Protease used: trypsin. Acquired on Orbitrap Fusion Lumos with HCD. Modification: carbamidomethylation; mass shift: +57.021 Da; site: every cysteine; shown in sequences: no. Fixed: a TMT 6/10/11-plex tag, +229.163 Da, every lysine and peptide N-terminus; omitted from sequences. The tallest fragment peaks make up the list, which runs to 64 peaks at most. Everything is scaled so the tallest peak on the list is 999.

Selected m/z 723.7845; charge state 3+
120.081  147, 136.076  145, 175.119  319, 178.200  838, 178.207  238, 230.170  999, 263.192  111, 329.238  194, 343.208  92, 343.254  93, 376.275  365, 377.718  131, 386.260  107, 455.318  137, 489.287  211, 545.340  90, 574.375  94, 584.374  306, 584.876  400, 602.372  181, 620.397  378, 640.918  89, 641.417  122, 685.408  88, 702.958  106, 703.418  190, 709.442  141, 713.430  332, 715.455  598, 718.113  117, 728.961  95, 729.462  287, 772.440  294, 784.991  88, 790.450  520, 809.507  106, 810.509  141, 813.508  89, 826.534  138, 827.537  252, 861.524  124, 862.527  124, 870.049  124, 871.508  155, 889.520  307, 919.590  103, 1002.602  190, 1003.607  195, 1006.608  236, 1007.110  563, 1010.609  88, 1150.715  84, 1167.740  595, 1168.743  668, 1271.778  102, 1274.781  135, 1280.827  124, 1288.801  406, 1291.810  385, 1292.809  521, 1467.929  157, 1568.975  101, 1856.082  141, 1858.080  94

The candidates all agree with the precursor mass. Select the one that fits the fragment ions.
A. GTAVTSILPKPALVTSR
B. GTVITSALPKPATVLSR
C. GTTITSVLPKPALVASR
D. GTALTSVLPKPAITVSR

C; GTTITSVLPKPALVASR.

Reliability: confident, 99%
Annotation: 230.170 whole tag | 1168.743 y9+i | 1167.740 y9 | 790.450 b6 | 584.876 y9(2+)+i | 713.430 y7 | 175.119 y1 | 889.520 b7 | 584.374 y9(2+) | 772.440 b6-H2O | 489.287 b3 | 1003.607 b8+i | 1002.602 b8 | 703.418 b5 | 602.372 b4 | 871.508 b7-H2O | 1280.827 y10 | 861.524 a7 | 862.527 a7+i | 641.417 y10(2+)+i | 718.113 prec-NH3(3+) | 728.961 b10(2+) | 574.375 a4 | 545.340 y5 | 640.918 y10(2+) | 685.408 b5-H2O | 1150.715 y9-NH3